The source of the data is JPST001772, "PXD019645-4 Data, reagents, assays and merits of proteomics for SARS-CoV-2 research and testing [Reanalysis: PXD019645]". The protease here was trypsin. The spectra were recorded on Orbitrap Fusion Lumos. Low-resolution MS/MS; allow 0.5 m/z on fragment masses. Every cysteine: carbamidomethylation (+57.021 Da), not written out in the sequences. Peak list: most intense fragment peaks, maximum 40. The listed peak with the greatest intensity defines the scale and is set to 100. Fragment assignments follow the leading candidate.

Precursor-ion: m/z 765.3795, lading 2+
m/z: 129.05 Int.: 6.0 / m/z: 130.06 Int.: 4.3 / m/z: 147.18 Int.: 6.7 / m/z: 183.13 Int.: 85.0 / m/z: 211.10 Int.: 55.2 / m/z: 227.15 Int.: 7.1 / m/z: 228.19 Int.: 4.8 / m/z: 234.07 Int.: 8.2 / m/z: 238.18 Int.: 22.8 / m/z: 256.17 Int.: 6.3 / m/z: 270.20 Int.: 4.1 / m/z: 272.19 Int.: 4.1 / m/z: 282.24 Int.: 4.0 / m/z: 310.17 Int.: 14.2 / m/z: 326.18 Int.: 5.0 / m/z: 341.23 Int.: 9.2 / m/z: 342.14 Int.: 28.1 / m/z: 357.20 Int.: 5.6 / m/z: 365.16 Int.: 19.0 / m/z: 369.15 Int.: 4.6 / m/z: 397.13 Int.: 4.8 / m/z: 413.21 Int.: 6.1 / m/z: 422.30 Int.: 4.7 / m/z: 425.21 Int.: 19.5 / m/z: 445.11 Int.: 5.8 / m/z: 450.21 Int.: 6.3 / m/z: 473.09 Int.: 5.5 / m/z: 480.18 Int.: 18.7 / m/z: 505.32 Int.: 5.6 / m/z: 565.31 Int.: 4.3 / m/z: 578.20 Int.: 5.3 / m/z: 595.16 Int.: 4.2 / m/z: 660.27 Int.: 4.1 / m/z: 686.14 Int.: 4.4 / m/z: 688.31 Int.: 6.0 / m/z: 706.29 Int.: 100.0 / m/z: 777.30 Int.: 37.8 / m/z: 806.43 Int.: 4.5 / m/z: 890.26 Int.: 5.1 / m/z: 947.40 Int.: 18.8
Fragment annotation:
mz,ion
147.18,y1+ +K
234.07,y2+ +S
365.16,y3+ +M
480.18,y4+ +D
706.29,y6+ +PE
777.30,y7+ +A
890.26,y8+ +L
947.40,y9+ +G
256.17,b3+ +GTP
369.15,b4+ +I
129.05,y1-H2O+
688.31,y6-H2O+
238.18,b3-H2O+
450.21,b5-H2O+
565.31,b6-H2O+
806.43,b9-H2O+
341.23,a4+
Suggested sequence: GTPIVDGLAPEDMSK - confident, 99%
Modifications: none | Elemental formula: C65H108N16O24S | Calculated mass: 1528.7443 Da | Precursor mass error: +0.1 ppm | Bonds covered: 10 of 14 | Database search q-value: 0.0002